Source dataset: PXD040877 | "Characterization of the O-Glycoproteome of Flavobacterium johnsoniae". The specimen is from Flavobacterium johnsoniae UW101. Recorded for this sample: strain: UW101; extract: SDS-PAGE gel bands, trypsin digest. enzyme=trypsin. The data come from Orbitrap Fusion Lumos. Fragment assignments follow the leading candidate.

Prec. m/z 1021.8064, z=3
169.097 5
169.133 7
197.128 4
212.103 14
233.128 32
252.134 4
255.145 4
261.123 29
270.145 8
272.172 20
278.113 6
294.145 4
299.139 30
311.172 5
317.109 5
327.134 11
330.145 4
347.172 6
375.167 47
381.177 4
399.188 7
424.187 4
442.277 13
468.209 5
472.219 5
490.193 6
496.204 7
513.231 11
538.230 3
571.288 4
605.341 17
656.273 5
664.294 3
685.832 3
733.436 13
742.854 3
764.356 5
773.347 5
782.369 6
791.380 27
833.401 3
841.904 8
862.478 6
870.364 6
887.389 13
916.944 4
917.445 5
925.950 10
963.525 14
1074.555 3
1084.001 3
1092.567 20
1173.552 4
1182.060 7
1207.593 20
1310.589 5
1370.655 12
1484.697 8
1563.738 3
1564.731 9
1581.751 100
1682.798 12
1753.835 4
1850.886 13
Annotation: 272.172 is y2 +PR; 442.277 is y4 +GI; 605.341 is y5 +Y; 733.436 is y6 +K; 862.478 is y7 +E; 963.525 is y8 +T; 1092.567 is y9 +E; 1207.593 is y10 +D; 1370.655 is y11 +Y; 685.832 is y11++; 1484.697 is y12 +N; 742.854 is y12++; 1581.751 is y13 +P; 791.380 is y13++; 1682.798 is y14 +T; 841.904 is y14++; 1753.835 is y15 +A; 1850.886 is y16 +P; 925.950 is y16++; 1084.001 is y19++ +SDN; 1182.060 is y21++ +PV; 327.134 is b2 +YY; 424.187 is b3 +P; 255.145 is y2-NH3; 1074.555 is y9-H2O; 1563.738 is y13-H2O; 1564.731 is y13-NH3; 782.369 is y13-H2O++; 916.944 is y16-H2O++; 917.445 is y16-NH3++; 1173.552 is y21-NH3++; 299.139 is a2; 169.097 is internal PA; 169.133 is internal PV-CO; 197.128 is internal PV; 212.103 is internal NP; 233.128 is internal YP-CO; 252.134 is internal PAT-H2O; 261.123 is internal YP; 270.145 is internal PAT; 278.113 is internal YN; 311.172 is internal NPV; 317.109 is internal SDN; 375.167 is internal PYN; 399.188 is internal PVSD; 472.219 is internal PYNP; 490.193 is internal PNYD; 513.231 is internal PVSDN; 538.230 is internal YPYN; 571.288 is internal PYNPV
Putative peptide: YYPYNPVSDNPATPNYDETEKYGIPR (confidence 99%)
PTMs: none; Molecular formula: C139H195N33O46; Calculated monoisotopic mass: 3062.3934 Da; Mass error: +1.3 ppm; Share of listed intensity explained: 89%; Cleavages seen: 18 of 25; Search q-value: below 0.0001; Protein: Hypothetical lipoprotein (Fjoh_0050, A5FNX9); Residues: 318-343; Species: Flavobacterium johnsoniae; Measured neutral mass: 3062.397 Da; Residues the ladder does not order: Y4-N5, P6-V7, S8-N10, G23-I24, P25-R26